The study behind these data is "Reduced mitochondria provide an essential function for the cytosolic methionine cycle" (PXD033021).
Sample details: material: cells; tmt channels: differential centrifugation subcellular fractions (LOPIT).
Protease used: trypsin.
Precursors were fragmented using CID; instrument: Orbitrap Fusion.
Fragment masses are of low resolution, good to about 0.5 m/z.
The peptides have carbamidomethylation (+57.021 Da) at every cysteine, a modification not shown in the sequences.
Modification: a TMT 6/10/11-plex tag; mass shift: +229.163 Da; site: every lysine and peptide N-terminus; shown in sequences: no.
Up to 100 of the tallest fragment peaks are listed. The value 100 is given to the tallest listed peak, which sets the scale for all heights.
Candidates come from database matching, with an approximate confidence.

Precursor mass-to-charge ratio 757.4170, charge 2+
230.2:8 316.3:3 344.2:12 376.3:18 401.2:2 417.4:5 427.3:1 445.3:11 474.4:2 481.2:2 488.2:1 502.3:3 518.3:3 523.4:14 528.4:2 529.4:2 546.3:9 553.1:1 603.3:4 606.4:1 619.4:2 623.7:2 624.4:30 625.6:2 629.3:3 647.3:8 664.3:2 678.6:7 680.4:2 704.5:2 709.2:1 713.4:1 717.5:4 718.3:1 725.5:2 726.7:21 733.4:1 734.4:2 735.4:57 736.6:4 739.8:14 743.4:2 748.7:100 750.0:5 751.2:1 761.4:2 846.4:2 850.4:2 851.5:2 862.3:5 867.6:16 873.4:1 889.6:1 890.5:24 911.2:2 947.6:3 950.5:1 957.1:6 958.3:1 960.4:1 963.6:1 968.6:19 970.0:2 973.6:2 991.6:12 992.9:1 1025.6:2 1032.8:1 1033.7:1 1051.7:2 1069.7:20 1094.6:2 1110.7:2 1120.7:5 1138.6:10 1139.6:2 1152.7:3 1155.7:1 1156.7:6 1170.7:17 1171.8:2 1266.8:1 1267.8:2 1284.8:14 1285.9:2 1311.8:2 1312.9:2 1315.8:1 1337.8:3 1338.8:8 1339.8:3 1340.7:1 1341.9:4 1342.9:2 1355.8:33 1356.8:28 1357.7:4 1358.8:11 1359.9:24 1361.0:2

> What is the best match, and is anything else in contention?
1. NTTTNETFK 0.99

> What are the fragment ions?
{"y(1)+ +K": 376.3, "y(2)+ +F": 523.4, "y(3)+ +T": 624.4, "y(5)+ +NE": 867.6, "y(6)+ +T": 968.6, "y(7)+ +T": 1069.7, "y(8)+ +T": 1170.7, "b(1)+ +N": 344.2, "b(2)+ +T": 445.3, "b(3)+ +T": 546.3, "b(4)+ +T": 647.3, "b(5)+ +N": 761.4, "b(6)+ +E": 890.5, "b(7)+ +T": 991.6, "b(8)+ +F": 1138.6, "y(5)-NH3+": 850.4, "y(8)-H2O+": 1152.7, "b(3)-H2O+": 528.4, "b(4)-H2O+": 629.3, "b(8)-H2O+": 1120.7, "a(1)+": 316.3, "a(2)+": 417.4, "a(3)+": 518.3, "a(4)+": 619.4, "precursor-H2O++": 748.7, "y(3)+ isotope": 625.6, "y(5)-NH3+ isotope": 851.5, "b(8)+ isotope": 1139.6, "y(8)+ isotope": 1171.8}

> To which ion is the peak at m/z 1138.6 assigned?
m/z 1138.6 is assigned as b(8)+, that is, the first 8 residues (NTTTNETF), charge 1+.

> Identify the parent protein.
Palmitoyltransferase (PAPYR_3631, A0ABQ8UM32), residues 285 to 293.

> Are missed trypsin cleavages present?
It has none.